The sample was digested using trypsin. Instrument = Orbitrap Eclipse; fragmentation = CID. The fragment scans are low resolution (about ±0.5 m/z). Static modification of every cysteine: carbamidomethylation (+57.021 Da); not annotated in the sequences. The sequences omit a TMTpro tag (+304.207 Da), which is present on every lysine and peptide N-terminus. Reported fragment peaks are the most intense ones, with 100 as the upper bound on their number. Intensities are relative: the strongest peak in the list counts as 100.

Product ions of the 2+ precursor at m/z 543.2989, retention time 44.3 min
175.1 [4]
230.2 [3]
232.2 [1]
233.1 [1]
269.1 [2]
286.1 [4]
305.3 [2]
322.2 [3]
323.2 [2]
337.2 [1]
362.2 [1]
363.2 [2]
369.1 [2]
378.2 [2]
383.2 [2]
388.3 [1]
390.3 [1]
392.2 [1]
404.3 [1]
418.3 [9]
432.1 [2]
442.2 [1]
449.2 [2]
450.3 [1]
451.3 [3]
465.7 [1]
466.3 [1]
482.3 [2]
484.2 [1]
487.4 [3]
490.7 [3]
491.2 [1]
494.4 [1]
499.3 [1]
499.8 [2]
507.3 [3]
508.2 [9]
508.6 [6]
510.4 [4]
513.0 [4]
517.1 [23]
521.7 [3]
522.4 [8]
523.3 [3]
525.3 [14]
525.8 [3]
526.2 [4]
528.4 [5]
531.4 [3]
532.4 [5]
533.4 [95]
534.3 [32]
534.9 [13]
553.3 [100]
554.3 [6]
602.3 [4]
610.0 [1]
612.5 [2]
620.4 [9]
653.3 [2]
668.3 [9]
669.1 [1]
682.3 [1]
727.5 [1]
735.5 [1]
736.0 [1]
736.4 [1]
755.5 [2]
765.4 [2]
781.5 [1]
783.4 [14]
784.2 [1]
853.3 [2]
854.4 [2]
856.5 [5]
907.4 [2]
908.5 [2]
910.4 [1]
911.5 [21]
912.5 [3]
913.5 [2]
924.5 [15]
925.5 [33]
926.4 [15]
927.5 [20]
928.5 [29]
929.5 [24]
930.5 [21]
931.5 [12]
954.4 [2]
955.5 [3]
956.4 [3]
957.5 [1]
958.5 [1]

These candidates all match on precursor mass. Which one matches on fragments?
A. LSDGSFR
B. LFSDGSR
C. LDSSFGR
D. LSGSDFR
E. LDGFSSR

Which one? C, LDSSFGR.

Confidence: 0.95
Identified fragments: y1 = 175.1; b1 = 418.3; b2 = 533.4; y5 = 553.3; y5 iso1 = 554.3; b3-18 = 602.3; b3 = 620.4; y6 = 668.3; b5 = 854.4; b6 = 911.5; b6 iso1 = 912.5